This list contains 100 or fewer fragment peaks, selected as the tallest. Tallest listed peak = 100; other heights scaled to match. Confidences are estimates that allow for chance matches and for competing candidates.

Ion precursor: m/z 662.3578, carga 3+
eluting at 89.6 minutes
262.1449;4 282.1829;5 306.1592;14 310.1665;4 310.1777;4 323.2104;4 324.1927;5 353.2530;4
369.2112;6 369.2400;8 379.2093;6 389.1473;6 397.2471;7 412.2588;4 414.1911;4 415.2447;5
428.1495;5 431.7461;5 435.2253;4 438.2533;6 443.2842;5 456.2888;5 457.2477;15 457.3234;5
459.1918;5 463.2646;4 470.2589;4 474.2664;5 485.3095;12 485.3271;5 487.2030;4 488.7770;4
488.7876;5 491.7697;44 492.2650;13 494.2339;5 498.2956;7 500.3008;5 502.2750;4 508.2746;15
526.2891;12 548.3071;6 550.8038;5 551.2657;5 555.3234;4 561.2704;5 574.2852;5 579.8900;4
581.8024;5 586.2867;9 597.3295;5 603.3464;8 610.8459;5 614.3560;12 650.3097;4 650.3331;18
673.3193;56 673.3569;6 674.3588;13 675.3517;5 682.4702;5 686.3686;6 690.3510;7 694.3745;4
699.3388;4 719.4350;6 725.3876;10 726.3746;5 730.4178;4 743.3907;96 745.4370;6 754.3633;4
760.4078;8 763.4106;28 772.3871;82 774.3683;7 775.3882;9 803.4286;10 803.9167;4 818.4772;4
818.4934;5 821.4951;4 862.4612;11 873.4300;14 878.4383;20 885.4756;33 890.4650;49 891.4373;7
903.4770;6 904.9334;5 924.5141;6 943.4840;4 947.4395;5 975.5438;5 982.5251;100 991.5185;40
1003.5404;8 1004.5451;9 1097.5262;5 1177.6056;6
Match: SLK(+57.02)VEEFLPIVSEFYK, probability 0.60; or (+57.02)-SLKVEEFLPIVSEFYK, probability 0.05; or (+57.02)-SIKVEEFLPIVSEFYK, probability 0.05
Precursor neutral mass: 1984.052 Da
Fragment annotation, assuming the first:
* 310.1777 = y2
* 457.2477 = y3
* 586.2867 = y4
* 673.3193 = y5
* 772.3871 = y6
* 885.4756 = y7
* 982.5251 = y8
* 491.7697 = y8²⁺
* 548.3071 = y9²⁺
* 686.3686 = y11²⁺
* 485.3095 = b4
* 614.3560 = b5
* 743.3907 = b6
* 890.4650 = b7
* 1003.5404 = b8
* 502.2750 = b8²⁺
* 550.8038 = b9²⁺
* 754.3633 = y6-H2O
* 369.2112 = b3-NH3
* 597.3295 = b5-NH3
* 725.3876 = b6-H2O
* 726.3746 = b6-NH3
* 873.4300 = b7-NH3
* 397.2471 = int. PIVS
* 526.2891 = int. PIVSE
* 673.3569 = int. PIVSEF
* 1004.5451 = b8 13C

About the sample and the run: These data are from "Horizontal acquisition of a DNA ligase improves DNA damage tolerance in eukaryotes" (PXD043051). Sample from Adineta vaga. Sample details: material: whole animal soluble protein extract. Cleavage enzyme: trypsin. Instrument | timsTOF Pro.